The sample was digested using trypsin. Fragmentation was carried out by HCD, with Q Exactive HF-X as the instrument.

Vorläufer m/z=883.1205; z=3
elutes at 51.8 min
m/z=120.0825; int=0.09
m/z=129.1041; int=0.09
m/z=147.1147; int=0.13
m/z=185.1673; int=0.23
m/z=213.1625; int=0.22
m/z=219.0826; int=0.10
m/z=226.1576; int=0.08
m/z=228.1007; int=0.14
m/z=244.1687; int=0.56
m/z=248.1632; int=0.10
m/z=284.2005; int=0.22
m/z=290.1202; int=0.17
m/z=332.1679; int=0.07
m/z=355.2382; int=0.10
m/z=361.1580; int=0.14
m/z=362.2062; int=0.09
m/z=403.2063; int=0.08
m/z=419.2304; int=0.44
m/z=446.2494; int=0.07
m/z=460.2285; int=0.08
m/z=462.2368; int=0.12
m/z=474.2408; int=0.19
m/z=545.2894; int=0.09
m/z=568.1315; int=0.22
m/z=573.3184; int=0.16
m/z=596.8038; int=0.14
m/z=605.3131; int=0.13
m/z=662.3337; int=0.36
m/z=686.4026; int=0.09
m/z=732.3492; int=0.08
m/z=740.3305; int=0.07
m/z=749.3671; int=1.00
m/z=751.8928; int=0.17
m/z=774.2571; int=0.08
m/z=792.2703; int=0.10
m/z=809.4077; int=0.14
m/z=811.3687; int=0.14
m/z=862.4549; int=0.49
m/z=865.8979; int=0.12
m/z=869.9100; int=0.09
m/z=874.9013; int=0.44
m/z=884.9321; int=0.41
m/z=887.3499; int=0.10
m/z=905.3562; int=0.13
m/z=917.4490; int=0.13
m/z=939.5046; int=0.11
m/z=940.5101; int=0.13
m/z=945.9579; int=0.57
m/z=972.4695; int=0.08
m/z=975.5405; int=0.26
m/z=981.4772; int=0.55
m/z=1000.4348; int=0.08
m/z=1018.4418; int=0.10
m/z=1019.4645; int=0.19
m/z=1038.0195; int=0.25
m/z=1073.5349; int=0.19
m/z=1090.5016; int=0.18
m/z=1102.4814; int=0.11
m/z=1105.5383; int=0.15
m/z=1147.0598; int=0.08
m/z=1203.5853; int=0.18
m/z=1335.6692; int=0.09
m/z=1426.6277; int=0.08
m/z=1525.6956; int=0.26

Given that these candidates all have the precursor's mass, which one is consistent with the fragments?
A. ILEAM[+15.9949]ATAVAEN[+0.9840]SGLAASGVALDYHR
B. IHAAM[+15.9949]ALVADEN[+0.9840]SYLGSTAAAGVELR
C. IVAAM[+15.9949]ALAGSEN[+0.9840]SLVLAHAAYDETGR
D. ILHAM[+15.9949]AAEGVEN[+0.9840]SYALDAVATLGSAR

IVAAM[+15.9949]ALAGSEN[+0.9840]SLVLAHAAYDETGR, candidate C. b and y ions that find a matching peak: 0 for A, 0 for B, 18 for C and 0 for D.

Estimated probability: 0.98
Fragment assignments:
y18(2+) 945.96
y19(2+) 981.48
y20(2+) 1038.02
a2 185.17
b3 284.20
b2 213.16
y21(2+) 1073.53
y9 1019.46
y11 1203.59
y10 1090.50
y14(2+) 751.89
int(AAM[+15.9949]) 290.12
b6 573.32
int(AAM[+15.9949]A) 361.16
y15(2+) 809.41
y7 811.37
y17(2+) 917.45
y4 462.24
b4 355.24
b7 686.40
y22(2+) 1147.06
int(AM[+15.9949]AL) 403.21
y19-H2O(2+) 972.47
int(M[+15.9949]AL) 332.17
y6 740.33